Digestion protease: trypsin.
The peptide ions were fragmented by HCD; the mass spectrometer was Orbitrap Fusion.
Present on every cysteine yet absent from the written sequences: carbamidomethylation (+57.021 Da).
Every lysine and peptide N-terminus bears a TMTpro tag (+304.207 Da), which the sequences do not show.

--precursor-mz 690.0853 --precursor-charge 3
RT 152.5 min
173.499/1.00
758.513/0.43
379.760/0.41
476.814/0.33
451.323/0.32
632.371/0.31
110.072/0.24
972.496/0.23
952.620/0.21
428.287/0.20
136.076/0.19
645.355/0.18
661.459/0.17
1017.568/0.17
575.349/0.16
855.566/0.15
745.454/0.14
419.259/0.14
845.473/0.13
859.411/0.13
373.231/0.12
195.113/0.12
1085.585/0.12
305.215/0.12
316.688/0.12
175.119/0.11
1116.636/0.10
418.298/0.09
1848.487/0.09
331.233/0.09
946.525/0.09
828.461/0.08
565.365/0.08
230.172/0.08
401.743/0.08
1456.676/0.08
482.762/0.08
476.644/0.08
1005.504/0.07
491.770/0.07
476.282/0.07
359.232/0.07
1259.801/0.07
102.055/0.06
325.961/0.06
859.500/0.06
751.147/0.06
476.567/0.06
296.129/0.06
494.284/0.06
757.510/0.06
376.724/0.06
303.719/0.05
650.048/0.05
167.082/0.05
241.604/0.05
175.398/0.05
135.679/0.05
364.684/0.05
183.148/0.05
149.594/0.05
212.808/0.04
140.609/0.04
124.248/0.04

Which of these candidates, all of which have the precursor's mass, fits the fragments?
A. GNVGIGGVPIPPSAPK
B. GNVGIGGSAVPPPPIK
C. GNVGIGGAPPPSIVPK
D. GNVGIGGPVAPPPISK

GNVGIGGSAVPPPPIK, choice B. The b and y ion matches total 6 for A, 17 for B, 6 for C and 6 for D.

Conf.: 98%
What each peak is: 195.113 -> PP internal, 305.215 -> intact tag, 331.233 -> y3(2+), 379.760 -> y4(2+), 428.287 -> y5(2+), 451.323 -> y1, 476.282 -> b2, 476.814 -> y6(2+), 575.349 -> b3, 632.371 -> b4, 661.459 -> y3, 745.454 -> b5, 758.513 -> y4, 855.566 -> y5, 859.500 -> b7, 946.525 -> b8, 952.620 -> y6, 1017.568 -> b9, 1116.636 -> b10
Likely co-fragmented peptide: NPEISHLLNNPDIMR, 3+, precursor 689.70. Ions: 175.119 -> y1, 645.355 -> b3, 845.473 -> b5, 859.411 -> y7, 972.496 -> y8, 1085.585 -> y9